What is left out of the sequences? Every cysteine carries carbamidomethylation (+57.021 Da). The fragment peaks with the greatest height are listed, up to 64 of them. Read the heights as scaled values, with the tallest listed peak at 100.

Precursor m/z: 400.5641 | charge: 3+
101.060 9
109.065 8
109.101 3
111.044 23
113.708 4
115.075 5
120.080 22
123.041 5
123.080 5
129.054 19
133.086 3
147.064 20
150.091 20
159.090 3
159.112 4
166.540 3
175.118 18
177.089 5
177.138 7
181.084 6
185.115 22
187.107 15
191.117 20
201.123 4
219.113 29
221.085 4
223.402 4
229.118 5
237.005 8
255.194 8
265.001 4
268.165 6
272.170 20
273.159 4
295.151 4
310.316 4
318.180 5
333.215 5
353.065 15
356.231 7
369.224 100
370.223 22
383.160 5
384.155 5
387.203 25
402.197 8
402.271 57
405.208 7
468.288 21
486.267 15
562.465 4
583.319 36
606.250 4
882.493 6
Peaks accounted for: 175.118 -> y1; 272.170 -> y2; 369.224 -> y3; 185.115 -> y3²⁺; 468.288 -> y4; 583.319 -> y5; 882.493 -> y8; 219.113 -> b2; 318.180 -> b3; 405.208 -> b4; 387.203 -> b4-H2O; 486.267 -> b5-H2O; 191.117 -> a2; 159.112 -> int(VS-CO); 187.107 -> int(VS); 201.123 -> int(LD-CO); 229.118 -> int(LD); 120.080 -> Imm-F
Sequence: AFVSVLDVPPR
Confidence in the match: firm, 99%
Modifications: none
Calculated monoisotopic mass: 1198.6710 Da
Precursor neutral mass: 1198.670 Da
Order not fixed by the main ion series: A1-F2, V5-L6

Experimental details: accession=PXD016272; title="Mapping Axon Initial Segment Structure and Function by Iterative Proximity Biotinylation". Origin (species): Rattus norvegicus. Recorded for this sample: strain: Sprague-Dawley; material: primary hippocampal neurons; extract: streptavidin pull-down of biotinylated proteins. Digestion protease: trypsin. MS2 fragmentation method: HCD.